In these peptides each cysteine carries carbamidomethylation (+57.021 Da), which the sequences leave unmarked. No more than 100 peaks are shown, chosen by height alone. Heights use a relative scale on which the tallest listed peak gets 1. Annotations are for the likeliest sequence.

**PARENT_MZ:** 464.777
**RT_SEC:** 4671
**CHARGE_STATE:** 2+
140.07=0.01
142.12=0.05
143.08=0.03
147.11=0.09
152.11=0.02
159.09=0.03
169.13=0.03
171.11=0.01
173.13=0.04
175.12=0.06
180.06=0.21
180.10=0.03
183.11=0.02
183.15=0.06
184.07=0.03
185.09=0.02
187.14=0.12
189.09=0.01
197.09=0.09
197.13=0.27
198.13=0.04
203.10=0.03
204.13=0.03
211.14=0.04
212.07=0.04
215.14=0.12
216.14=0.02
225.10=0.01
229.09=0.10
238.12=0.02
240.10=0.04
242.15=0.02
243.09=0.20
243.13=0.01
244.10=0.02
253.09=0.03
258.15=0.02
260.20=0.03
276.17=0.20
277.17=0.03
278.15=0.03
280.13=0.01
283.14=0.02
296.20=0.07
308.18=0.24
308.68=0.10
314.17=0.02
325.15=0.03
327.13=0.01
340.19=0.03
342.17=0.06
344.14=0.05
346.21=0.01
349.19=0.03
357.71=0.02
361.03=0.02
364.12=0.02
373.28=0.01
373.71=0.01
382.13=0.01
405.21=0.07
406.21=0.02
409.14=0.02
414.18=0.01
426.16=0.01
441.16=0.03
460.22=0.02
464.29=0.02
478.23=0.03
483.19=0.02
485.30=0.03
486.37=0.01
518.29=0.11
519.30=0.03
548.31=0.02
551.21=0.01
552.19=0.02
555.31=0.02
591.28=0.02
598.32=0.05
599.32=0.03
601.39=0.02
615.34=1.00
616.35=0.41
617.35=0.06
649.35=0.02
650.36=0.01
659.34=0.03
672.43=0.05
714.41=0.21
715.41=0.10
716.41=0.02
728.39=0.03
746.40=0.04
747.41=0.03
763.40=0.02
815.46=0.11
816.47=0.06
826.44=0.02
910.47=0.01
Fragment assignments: 175.12 [y1] | 183.15 [internal PL-CO] | 187.14 [a2] | 197.13 [b2-H2O] | 198.13 [b2-H2O 13C] | 211.14 [internal PL] | 215.14 [b2] | 216.14 [b2 13C] | 243.13 [internal LE] | 276.17 [y2] | 277.17 [y2 13C] | 296.20 [b3-H2O] | 308.18 [y5++] | 308.68 [y5++ 13C] | 340.19 [internal PLE] | 357.71 [y6++] | 405.21 [y3] | 406.21 [y3 13C] | 518.29 [y4] | 519.30 [y4 13C] | 598.32 [y5-NH3] | 599.32 [y5-NH3 13C] | 615.34 [y5] | 616.35 [y5 13C] | 617.35 [y5 13C2] | 714.41 [y6] | 715.41 [y6 13C] | 716.41 [y6 13C2] | 815.46 [y7] | 816.47 [y7 13C]
Leading candidate: LTVPLETR
How sure: 0.99
Alternative assignments: -
Theoretical neutral mass: 927.5389 Da | Bonds covered: 7 of 7 | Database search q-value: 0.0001 | Protein match: Exonuclease (B9G79_03680, A0A1Z3ND36) | Protein positions: 561-568 | Species: Bdellovibrio bacteriovorus | Measured neutral mass: 927.539 Da
Likely also present: TEDHFTALEAMK (3+), giving 147.11 [y1] | 278.15 [y2] | 349.19 [y3] | 478.23 [y4] | 763.40 [y7] | 910.47 [y8]

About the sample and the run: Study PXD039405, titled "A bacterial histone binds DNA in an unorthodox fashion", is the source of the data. Enzyme: trypsin. MS2 fragmentation method: HCD.